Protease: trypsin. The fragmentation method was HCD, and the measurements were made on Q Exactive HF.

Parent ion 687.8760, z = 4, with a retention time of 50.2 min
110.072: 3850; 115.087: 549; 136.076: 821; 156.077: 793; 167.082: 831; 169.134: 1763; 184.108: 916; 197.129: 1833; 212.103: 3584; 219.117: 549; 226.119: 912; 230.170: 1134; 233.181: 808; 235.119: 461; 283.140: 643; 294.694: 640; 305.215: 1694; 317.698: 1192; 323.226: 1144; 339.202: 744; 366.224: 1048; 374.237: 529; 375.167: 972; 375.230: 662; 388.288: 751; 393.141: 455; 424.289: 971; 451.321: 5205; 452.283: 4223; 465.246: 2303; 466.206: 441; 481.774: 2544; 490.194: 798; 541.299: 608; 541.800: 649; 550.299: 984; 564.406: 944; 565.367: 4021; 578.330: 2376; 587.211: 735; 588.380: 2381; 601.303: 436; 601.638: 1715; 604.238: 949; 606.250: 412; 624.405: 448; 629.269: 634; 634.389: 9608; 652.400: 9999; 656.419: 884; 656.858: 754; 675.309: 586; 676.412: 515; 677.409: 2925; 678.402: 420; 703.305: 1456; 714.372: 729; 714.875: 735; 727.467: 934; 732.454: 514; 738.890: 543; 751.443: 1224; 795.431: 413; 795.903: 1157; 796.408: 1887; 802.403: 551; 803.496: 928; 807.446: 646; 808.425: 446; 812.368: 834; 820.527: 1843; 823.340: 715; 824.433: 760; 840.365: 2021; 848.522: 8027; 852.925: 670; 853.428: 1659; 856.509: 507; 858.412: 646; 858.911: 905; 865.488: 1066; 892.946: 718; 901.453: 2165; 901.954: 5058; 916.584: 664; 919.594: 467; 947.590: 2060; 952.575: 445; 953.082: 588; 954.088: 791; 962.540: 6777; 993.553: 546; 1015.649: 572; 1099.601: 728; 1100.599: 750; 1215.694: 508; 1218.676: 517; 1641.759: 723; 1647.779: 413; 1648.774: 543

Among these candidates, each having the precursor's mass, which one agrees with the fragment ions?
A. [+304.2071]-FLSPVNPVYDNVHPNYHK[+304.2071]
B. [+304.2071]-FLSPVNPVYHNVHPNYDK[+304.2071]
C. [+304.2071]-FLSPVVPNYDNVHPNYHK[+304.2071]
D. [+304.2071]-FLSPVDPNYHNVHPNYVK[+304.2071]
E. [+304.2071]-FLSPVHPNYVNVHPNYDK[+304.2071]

Answer: C
Match counts for b and y ions: 16 for A, 7 for B, 20 for C, 5 for D and 5 for E.

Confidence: 99%
Peaks accounted for: b(3)+ = 652.400, b(3)-H2O+ = 634.389, b(5)+ = 848.522, y(5)+ = 962.540, y(1)+ = 451.321, b(1)+ = 452.283, b(2)+ = 565.367, imm(H) = 110.072, int. PN = 212.103, y(5)++ = 481.774, y(2)+ = 588.380, y(12)++ = 901.453, b(6)+ = 947.590, y(10)++ M+1 = 796.408, a(5)+ = 820.527, int. PV = 197.129, int. PV-CO = 169.134, cleaved tag = 305.215, int. PNYDNV = 703.305, y(3)+ = 751.443, y(10)++ = 795.903, y(4)+ = 865.488, y(6)++ = 550.299, int. PNY = 375.167, a(1)+ = 424.289, int. PNYDN = 604.238, int. PN-CO = 184.108, imm(Y) = 136.076, int. PNYD = 490.194, y(8)++ = 656.858, y(6)+ M+1 = 1100.599, y(9)++ M+1 = 714.875, y(9)++ = 714.372, y(6)+ = 1099.601, y(12)-NH3++ = 892.946, y(11)++ = 852.925, y(2)++ = 294.694, a(6)+ = 919.594, int. HP = 235.119, int. NYD = 393.141, a(3)+ = 624.405, int. DNVH = 466.206, y(12)+++ = 601.303